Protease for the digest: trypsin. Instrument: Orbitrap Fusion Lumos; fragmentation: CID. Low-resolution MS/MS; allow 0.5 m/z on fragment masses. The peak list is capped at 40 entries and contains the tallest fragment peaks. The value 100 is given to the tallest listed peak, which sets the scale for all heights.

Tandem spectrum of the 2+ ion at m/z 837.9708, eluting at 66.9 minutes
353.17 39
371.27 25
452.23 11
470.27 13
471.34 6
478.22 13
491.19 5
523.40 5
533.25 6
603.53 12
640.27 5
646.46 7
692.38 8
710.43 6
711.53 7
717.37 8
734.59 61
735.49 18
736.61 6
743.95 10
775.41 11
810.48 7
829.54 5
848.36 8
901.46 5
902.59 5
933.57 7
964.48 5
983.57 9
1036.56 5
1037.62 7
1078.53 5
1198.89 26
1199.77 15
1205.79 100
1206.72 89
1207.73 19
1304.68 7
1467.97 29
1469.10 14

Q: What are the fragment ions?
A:
533.25	y5
735.49	y7
848.36	y8
1205.79	y11
603.53	y11^2
1304.68	y12
371.27	b3
470.27	b4
1199.77	b11
717.37	y7-18
353.17	b3-18
452.23	b4-18
810.48	b7-17
736.61	y7 isotope
1206.72	y11 isotope

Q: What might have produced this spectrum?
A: EIQVPLFITTGETVK (99%)